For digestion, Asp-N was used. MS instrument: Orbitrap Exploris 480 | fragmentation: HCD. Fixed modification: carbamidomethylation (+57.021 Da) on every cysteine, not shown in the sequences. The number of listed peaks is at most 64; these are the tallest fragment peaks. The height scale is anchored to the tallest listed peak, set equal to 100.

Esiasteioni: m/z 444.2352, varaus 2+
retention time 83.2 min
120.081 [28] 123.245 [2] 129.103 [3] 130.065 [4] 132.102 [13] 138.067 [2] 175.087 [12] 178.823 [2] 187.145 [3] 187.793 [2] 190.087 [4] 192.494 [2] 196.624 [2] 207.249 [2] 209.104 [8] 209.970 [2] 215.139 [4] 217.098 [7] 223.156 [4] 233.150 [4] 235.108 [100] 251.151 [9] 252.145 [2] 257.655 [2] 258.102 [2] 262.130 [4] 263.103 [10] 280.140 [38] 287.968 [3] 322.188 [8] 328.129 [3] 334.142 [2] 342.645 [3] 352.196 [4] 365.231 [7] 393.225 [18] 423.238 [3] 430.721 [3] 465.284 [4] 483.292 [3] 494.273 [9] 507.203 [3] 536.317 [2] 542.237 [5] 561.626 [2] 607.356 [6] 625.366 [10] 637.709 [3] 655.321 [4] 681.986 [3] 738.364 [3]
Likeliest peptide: DFAAHLTL, secure, 99%
Mods: none
Precursor mass error: +1.1 ppm
Share of listed intensity explained: 75%
Bond coverage: 6 of 7
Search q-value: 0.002
Measured neutral mass: 886.456 Da
Assignments: 120.081 [imm. F], 132.102 [y1], 209.104 [AH internal], 215.139 [y2-H2O], 223.156 [HL-CO internal], 233.150 [y2], 235.108 [a2], 251.151 [HL internal], 263.103 [b2], 280.140 [AAH internal], 322.188 [AHL internal], 334.142 [b3], 352.196 [HLT internal], 393.225 [AAHL internal], 423.238 [AHLT internal], 465.284 [y4-H2O], 483.292 [y4], 536.317 [y5-H2O], 542.237 [b5], 607.356 [y6-H2O], 625.366 [y6], 655.321 [b6], 738.364 [b7-H2O]